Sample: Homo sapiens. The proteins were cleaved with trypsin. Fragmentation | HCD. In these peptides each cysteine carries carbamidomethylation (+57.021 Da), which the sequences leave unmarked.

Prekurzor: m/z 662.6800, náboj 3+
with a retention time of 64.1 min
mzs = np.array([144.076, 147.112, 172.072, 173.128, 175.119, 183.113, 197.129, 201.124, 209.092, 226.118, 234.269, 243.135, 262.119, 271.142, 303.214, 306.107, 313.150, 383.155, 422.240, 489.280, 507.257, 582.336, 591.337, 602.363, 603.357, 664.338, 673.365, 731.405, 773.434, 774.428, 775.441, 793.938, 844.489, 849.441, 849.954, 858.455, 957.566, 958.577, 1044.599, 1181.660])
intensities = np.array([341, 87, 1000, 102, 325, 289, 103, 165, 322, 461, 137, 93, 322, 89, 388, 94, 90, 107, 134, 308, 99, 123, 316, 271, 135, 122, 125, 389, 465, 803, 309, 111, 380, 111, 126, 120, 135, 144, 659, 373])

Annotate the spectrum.
175.119 y1+ +R, 303.214 y2+ +K, 489.280 y4+ +GE, 602.363 y5+ +L, 731.405 y6+ +E, 844.489 y7+ +L, 957.566 y8+ +L, 1044.599 y9+ +S, 1181.660 y10+ +H, 591.337 y10++, 793.938 y13++ +ELY, 858.455 y14++ +E, 172.072 b1+ +[Carbamyl]-Q, 271.142 b2+ +V, 582.336 y10-H2O++, 849.441 y14-H2O++, 383.155 b3-NH3+, 144.076 a1+, 173.128 int(SL-CO), 183.113 int(SL-H2O), 201.124 int(SL), 243.135 int(EL), 958.577 y8+ 13C

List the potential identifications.
[Carbamyl]-QVEELYHSLLELGEKR, 99%

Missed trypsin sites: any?
Missed cleavage count: 1; located after K15.

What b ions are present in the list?
b1 and b2.

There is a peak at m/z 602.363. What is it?
The signal at m/z 602.363 corresponds to y5+, namely the last 5 residues (LGEKR), charge 1+.

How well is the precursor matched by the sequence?
The theoretical value, m/z 662.6812, yields a relative error of -1.8 ppm.